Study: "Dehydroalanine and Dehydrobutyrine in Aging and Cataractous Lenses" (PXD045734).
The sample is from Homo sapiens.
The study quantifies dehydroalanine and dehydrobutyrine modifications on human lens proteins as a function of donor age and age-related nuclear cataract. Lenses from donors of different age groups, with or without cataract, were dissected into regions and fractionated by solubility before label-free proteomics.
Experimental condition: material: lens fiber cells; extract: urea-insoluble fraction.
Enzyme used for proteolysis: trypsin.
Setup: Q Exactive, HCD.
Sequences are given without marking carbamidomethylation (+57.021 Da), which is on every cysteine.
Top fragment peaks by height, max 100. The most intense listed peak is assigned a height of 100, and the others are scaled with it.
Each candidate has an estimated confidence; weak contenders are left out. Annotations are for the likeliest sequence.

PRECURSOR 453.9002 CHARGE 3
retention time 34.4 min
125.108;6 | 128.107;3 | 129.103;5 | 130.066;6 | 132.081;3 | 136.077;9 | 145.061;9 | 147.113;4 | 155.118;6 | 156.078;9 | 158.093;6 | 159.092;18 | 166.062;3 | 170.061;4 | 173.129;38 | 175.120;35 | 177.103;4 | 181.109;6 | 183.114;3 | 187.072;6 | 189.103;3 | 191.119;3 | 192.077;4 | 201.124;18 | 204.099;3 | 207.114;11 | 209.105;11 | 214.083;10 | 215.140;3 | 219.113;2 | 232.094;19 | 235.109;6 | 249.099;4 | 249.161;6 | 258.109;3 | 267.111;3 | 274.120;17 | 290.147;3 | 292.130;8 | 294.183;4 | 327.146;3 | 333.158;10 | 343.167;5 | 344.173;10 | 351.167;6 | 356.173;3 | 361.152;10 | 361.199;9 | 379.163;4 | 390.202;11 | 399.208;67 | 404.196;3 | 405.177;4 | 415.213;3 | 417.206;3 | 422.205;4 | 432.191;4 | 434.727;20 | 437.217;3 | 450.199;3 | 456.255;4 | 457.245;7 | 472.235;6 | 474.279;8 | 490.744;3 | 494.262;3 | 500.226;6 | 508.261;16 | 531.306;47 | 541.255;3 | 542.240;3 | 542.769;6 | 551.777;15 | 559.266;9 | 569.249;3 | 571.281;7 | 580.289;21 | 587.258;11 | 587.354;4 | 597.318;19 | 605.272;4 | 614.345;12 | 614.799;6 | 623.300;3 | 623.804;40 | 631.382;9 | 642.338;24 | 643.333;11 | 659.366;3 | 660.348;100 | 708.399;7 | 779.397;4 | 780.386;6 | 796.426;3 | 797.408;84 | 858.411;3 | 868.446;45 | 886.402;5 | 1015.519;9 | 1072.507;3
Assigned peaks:
145.061 internal SG
158.093 y1-17
159.092 immonium W
173.129 a2
175.120 y1
181.109 internal AH-28
183.114 b2-18
187.072 internal Q(deam)G
191.119 internal FA-28
201.124 b2
207.114 internal SF-28
209.105 internal AH
214.083 internal SGS-18
219.113 internal FA
232.094 internal SGS
235.109 internal SF
267.111 internal HQ(deam)
274.120 internal GSF-18
292.130 internal GSF
344.173 y2-17
356.173 internal FAH
361.199 y2
379.163 internal SGSF
399.208 y6(2+)
434.727 y7(2+)
437.217 internal HQ(deam)GL
474.279 y3
508.261 y8(2+)
531.306 y4
542.769 y9-18(2+)
551.777 y9(2+)
571.281 y10-18(2+)
580.289 y10(2+)
614.799 y11-18(2+)
623.804 y11(2+)
660.348 y5
780.386 y6-17
797.408 y6
858.411 a9
868.446 y7
886.402 b9
1015.519 y8
Plausible peptides:
#1 LSGSFAHQ(deam)GLWR - very strong
Mods: deamidation on Q8
Bonds covered: 11 of 11
Protein match: Lens fiber membrane intrinsic protein (LIM2, P55344)
Species: Homo sapiens
Order not fixed by the main ion series: none